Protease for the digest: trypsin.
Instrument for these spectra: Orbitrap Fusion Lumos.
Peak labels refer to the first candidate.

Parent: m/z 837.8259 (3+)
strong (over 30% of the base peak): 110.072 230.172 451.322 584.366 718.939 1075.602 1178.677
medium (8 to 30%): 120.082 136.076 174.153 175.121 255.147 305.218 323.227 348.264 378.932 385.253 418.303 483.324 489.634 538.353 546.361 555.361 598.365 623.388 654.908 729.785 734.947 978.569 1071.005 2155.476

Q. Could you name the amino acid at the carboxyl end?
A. R, arginine.

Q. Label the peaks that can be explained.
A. y(1) at 175.12, y(3) at 385.25, y(5) at 555.36, y(9) at 1075.60, b(1) at 418.30, b(3) 2+ at 483.32, b(5) 2+ at 598.37, b(6) 2+ at 654.91, b(7) 2+ at 718.94, y(2)-NH3 at 255.15, b(5)-NH3 at 1178.68, immonium F at 120.08, tag ion at 305.22

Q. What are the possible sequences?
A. (+304.21)-LK(+304.21)DETLQPFFEGLLPR
Certainty: 99%

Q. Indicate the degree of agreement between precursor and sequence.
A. m/z (calc) = 837.8204; error = +6.6 ppm.

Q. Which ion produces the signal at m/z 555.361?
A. Ion y(5) is the peak at m/z 555.361: the last 5 residues (GLLPR), charge 1+.

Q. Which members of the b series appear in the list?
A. b1, b3, b5, b6 and b7.